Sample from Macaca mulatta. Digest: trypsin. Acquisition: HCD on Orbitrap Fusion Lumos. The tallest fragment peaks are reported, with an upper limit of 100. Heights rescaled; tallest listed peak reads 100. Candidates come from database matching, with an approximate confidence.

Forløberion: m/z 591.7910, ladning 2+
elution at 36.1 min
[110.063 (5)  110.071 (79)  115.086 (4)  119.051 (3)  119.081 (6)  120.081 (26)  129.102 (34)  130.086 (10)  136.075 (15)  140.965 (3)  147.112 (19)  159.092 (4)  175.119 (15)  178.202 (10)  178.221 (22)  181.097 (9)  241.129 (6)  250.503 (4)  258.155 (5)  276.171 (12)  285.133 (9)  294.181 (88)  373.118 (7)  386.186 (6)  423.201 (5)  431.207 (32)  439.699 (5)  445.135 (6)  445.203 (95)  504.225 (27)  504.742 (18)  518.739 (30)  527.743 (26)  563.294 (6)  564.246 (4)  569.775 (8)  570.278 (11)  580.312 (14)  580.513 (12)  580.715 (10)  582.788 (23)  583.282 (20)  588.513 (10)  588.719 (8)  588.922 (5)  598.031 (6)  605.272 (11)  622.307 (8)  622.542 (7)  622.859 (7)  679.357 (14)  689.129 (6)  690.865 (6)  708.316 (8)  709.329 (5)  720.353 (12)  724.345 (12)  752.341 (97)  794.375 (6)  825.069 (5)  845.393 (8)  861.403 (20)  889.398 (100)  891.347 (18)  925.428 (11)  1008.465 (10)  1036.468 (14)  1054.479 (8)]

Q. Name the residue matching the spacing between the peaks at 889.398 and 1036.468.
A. The step is 147.070; phenylalanine (F) has residue mass 147.068 and matches it.

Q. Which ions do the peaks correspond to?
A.
147.11 y1
294.18 y2
679.36 y5
925.43 y7
258.16 b2
504.23 b4
605.27 b5
752.34 b6
889.40 b7
445.20 b7(2+)
1036.47 b8
518.74 b8(2+)
129.10 y1-H2O
130.09 y1-NH3
276.17 y2-H2O
241.13 b2-NH3
724.35 a6
861.40 a7
582.79 prec-H2O(2+)
583.28 prec-NH3(2+)
285.13 FH internal
386.19 TFH internal
110.07 immonium H
120.08 immonium F

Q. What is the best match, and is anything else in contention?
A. TRMDTFHFK 99%

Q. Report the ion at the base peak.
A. Identity of m/z 889.398: b7 - the first 7 residues (TRMDTFH), charge 1+.

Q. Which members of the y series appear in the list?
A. y1, y2, y5 and y7.

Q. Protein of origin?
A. Plasma protease C1 inhibitor (SERPING1, F7F4G6), residues 435 to 443 (shared; other genes: 1).

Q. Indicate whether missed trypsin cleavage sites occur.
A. Yes; the enzyme missed 1, after R2.